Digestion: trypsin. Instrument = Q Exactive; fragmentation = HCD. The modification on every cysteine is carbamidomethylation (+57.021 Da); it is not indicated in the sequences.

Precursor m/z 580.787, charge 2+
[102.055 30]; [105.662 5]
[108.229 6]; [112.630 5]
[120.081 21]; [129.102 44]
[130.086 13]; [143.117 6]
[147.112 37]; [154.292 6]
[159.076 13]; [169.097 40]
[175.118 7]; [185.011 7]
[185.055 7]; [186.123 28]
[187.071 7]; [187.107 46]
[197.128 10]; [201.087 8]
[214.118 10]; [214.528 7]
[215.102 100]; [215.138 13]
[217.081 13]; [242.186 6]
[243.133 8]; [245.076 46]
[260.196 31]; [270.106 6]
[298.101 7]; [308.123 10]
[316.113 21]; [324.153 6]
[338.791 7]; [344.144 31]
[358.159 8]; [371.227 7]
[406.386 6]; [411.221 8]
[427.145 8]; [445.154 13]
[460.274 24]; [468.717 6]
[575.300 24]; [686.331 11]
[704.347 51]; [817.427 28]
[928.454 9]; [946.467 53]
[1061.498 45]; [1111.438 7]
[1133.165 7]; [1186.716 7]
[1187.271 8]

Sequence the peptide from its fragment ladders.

Precursor: m/z 580.787; charge: 2+; neutral mass: 1159.559 Da.

The y ions, taken from the C-terminus, build up from water plus a proton (19.018):
y1 147.112: +128.094 = K
y2 260.196: +113.084 = L/I
y4 460.274: +200.078 = a mass that would fit A + E
y5 575.300: +115.026 = D
y6 704.347: +129.047 = E
y7 817.427: +113.080 = L/I
y8 946.467: +129.040 = E
y9 1061.498: +115.031 = D
Subtract the last y ion from the whole peptide (MH+): 99.07 = V

b-ion ladder, read starting at the N-terminus, from a single proton (1.007):
b2 215.102: +214.095 = a mass that would fit D + V
b3 344.144: +129.042 = E

Sequence with mass gaps: VDELED<gap 200.078>LK. Any L could be I.

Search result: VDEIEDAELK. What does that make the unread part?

- AE: calculated 200.080, observed 200.078
Calculated mass 1159.561 Da; observed 1159.559 Da.

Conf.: very high
Matched peaks: 102.055 = imm. E; 129.102 = y1-H2O; 130.086 = y1-NH3; 147.112 = y1; 159.076 = int DA-CO; 187.071 = int DA; 187.107 = a2; 201.087 = int AE; 215.102 = b2; 215.138 = int EI-CO; 217.081 = int DE-CO; 242.186 = y2-H2O; 243.133 = int EI; 245.076 = int DE; 260.196 = y2; 298.101 = int EDA-H2O; 316.113 = int EDA; 344.144 = b3; 358.159 = int DEI; 371.227 = y3-H2O; 445.154 = int EDAE; 460.274 = y4; 575.300 = y5; 686.331 = y6-H2O; 704.347 = y6; 817.427 = y7; 928.454 = y8-H2O; 946.467 = y8; 1061.498 = y9